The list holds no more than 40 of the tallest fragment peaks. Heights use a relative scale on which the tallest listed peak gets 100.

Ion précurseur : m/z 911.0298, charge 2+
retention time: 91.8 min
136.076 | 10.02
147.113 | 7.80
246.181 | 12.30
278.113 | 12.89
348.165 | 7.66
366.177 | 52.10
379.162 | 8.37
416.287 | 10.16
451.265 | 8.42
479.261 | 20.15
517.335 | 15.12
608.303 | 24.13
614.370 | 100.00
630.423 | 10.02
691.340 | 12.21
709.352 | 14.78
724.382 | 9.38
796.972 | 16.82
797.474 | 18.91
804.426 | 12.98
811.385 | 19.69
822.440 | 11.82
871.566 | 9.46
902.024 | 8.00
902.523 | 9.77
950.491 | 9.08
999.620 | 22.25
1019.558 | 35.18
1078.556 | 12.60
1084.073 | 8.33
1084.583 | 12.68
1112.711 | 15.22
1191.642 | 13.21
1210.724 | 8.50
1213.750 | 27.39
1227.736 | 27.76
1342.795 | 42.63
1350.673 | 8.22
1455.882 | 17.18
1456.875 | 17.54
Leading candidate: IDHLETIQQLLTAVVK
ID confidence: 99%
Molecular formula: C82H141N21O25 | Error: +2.4 ppm | Backbone bonds with an ion: 13 of 15 | From protein: YEATS domain-containing protein 2 (YEATS2, Q9ULM3) | Order not shown by the fragments: I1-D2, A13-V14
Peak labels:
b3 366.177
y12 1342.795
y11 1213.750
b5 608.303
y9 999.620
b4 479.261
y14²⁺ iso1 797.474
y13 iso1 1456.875
y13 1455.882
y14²⁺ 796.972
y10 1112.711
y5 517.335
b6 709.352
b10 1191.642
b7-H2O 804.426
b9 1078.556
y2 246.181
b6-H2O 691.340
b7 822.440
y4 416.287
y6 630.423
p-NH3²⁺ 902.523
y8 871.566
b8 950.491
a4 451.265
p-H2O²⁺ 902.024
y1 147.113
b3-H2O 348.165

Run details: Taxonomy: Homo sapiens. The sample: strain: U2OS; treatment: untreated; time: 0 h; extract: His10-SUMO-2 conjugate purification (denaturing). Proteolysis was carried out with trypsin. These are HCD spectra.